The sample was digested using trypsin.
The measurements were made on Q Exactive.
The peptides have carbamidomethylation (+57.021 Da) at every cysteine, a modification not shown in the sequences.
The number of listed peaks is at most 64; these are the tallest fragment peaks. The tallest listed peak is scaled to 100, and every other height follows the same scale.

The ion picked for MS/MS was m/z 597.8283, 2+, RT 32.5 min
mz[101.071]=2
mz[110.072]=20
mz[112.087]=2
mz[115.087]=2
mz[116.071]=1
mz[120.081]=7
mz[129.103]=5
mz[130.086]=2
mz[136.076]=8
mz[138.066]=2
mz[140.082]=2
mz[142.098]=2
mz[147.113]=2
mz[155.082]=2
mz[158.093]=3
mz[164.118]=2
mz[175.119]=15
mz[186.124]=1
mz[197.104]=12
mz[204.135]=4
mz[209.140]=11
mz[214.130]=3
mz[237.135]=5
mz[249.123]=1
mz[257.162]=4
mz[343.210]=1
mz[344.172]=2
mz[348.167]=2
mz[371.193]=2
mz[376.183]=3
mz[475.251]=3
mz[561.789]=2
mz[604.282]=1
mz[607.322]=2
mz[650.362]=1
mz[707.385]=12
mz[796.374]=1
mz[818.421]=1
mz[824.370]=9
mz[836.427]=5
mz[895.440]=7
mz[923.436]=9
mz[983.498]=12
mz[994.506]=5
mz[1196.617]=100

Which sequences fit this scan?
{"HVELQIVGDGK": "very strong"}

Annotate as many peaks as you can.
101.071 Q immonium | 110.072 H immonium | 129.103 y1-H2O | 130.086 y1-NH3 | 147.113 y1 | 186.124 y2-H2O | 204.135 y2 | 209.140 a2 | 237.135 b2 | 348.167 b3-H2O | 376.183 y4 | 475.251 y5 | 607.322 b5
Likely co-fragmented peptide: GRFEGGYGVVR [z=2] - 175.119 y1 | 214.130 b2 | 604.282 b6 | 650.362 y6 | 707.385 y7 | 824.370 b8 | 836.427 y8 | 923.436 b9 | 983.498 y9